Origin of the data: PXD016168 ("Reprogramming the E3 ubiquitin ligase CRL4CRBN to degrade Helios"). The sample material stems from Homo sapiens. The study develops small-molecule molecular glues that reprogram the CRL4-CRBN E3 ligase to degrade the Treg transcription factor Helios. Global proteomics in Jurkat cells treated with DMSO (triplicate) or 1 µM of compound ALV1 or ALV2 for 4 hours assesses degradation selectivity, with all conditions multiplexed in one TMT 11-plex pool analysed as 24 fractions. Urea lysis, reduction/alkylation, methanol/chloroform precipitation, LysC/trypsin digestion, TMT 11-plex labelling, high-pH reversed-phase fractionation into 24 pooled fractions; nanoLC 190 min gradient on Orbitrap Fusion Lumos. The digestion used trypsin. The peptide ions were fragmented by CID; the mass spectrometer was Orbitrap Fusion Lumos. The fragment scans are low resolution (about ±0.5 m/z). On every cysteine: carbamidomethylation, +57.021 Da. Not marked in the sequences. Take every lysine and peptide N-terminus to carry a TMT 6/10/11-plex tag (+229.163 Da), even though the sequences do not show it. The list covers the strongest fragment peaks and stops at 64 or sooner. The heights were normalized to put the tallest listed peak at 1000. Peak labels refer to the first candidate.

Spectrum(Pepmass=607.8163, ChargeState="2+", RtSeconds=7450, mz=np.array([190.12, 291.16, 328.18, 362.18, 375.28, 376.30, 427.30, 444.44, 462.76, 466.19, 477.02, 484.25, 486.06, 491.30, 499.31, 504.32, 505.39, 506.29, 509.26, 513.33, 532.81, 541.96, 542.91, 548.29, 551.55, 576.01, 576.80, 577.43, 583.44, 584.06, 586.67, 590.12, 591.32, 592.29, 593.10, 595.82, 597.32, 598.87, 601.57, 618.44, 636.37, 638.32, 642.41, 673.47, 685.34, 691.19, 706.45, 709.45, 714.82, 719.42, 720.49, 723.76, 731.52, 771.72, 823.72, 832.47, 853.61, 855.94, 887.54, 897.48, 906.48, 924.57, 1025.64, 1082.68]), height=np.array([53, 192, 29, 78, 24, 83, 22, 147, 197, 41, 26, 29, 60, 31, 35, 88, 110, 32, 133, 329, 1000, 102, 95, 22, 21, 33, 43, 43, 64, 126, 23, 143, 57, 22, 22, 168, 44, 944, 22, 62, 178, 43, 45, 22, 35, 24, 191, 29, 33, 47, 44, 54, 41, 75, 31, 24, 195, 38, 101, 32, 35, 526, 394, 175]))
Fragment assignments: y_2 = 190.12; y_3 = 291.16; y_4 = 362.18; y_5-H2O = 491.30; y_5 = 509.26; b_3 = 577.43; parent-H2O 2+ = 598.87; y_6 = 638.32; b_4 = 706.45; y_7 = 709.45; b_5 = 853.61; b_6-H2O = 906.48; b_6 = 924.57; b_7 = 1025.64; b_8 = 1082.68
Candidate peptides:
1. YLAEFATGN | very strong, 99%
Cleavages seen: 7 of 8
Organism: Homo sapiens
Neutral mass: 1213.618 Da
Residues whose order the peaks leave open: Y1-L2